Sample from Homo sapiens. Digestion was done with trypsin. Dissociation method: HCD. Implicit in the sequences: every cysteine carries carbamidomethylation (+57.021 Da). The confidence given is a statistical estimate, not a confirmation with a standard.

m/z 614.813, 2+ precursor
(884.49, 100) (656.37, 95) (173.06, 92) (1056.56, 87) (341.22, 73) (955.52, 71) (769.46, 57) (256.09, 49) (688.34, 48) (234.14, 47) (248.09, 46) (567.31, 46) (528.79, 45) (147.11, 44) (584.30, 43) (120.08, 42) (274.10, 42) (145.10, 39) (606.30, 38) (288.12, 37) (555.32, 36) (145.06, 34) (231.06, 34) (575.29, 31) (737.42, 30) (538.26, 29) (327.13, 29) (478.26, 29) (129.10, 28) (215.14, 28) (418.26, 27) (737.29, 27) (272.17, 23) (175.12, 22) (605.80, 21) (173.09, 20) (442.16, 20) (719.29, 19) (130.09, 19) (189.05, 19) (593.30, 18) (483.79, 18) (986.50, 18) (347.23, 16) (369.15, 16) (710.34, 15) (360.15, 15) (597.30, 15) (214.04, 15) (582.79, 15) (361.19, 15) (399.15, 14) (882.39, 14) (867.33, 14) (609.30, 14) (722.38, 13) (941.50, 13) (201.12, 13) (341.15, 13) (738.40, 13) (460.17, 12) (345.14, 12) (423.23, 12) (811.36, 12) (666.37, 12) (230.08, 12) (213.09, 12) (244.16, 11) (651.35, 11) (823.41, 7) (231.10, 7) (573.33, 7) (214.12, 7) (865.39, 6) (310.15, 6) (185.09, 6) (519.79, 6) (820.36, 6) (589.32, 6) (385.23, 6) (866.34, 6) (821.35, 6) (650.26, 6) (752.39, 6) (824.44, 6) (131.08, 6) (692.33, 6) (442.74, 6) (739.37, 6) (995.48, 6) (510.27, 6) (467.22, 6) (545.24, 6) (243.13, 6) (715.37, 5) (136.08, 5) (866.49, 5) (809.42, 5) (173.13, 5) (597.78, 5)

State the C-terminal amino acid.
Lysine, i.e. K.

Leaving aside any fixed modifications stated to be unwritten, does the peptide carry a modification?
Yes, carbamylation on the N-terminus.

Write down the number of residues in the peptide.
It contains 11 residues.

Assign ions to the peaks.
[(129.10, "y1-H2O"), (130.09, "y1-NH3"), (145.06, "a1"), (145.10, "internal TA-CO"), (147.11, "y1"), (173.06, "b1"), (173.09, "internal TA"), (173.13, "internal LS-CO"), (201.12, "internal LS"), (215.14, "internal IT"), (234.14, "y2"), (256.09, "b2-H2O"), (274.10, "b2"), (288.12, "internal TAD"), (310.15, "internal THA"), (327.13, "b3-H2O"), (345.14, "b3"), (347.23, "y3"), (385.23, "y7 2+"), (418.26, "y4"), (423.23, "internal ITHA"), (442.16, "b4-H2O"), (442.74, "y8 2+"), (460.17, "b4"), (478.26, "y9 2+"), (519.79, "y10-H2O 2+"), (528.79, "y10 2+"), (555.32, "y5"), (605.80, "precursor-H2O 2+"), (606.30, "precursor-NH3 2+"), (656.37, "y6"), (769.46, "y7"), (811.36, "b7"), (882.39, "b8"), (955.52, "y9"), (995.48, "b9"), (1056.56, "y10")]

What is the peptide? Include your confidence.
[Carbamyl]-ETADITHALSK
Assignment confidence: 99%
Alternatives: none found

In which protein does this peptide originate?
Rab3 GTPase-activating protein catalytic subunit (RAB3GAP1, Q15042), residues 356 to 366.

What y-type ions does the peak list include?
y1, y2, y3, y4, y5, y6, y7, y8, y9 and y10.